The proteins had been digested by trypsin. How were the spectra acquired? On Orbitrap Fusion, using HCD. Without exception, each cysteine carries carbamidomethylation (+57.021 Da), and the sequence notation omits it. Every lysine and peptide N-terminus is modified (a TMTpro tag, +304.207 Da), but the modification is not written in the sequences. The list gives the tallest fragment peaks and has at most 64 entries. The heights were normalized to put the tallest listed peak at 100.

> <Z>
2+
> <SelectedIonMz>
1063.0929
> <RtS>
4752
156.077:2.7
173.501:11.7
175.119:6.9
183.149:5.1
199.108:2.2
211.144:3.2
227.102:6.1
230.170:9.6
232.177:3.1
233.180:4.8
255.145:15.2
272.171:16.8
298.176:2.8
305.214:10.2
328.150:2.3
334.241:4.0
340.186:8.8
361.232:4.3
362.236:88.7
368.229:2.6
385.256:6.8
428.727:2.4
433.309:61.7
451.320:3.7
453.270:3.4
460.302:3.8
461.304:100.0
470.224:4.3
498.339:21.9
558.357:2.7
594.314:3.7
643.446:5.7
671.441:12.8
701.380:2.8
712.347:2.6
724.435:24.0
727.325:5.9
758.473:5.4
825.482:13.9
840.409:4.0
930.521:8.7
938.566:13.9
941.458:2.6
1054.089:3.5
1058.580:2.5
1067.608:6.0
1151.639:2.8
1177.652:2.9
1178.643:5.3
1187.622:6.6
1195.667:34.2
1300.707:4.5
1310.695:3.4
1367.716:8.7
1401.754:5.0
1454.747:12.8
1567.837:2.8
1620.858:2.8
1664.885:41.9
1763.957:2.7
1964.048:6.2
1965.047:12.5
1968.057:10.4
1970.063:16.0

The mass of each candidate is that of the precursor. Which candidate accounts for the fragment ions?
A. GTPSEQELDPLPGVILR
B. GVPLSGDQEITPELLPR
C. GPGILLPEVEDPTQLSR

GVPLSGDQEITPELLPR, labeled B.

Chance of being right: 99%
Interpreted peaks:
- y1, 175.119
- internal PL-CO, 183.149
- internal TP, 199.108
- internal PL, 211.144
- internal PE, 227.102
- y2-NH3, 255.145
- y2, 272.171
- internal PLS, 298.176
- whole tag, 305.214
- internal TPE, 328.150
- a1, 334.241
- internal PEL, 340.186
- b1, 362.236
- y3-NH3, 368.229
- y3, 385.256
- a2, 433.309
- internal PELL, 453.270
- b2, 461.304
- internal PLSGD, 470.224
- y4, 498.339
- b3, 558.357
- a4, 643.446
- b4, 671.441
- y6, 724.435
- b5, 758.473
- y7, 825.482
- b7, 930.521
- y8, 938.566
- parent-H2O 2+, 1054.089
- b8, 1058.580
- y9, 1067.608
- y10-H2O, 1177.652
- y10-NH3, 1178.643
- b9, 1187.622
- y10, 1195.667
- b10, 1300.707
- y11, 1310.695
- y12, 1367.716
- b11, 1401.754
- y13, 1454.747
- y14, 1567.837
- y15, 1664.885
- y16, 1763.957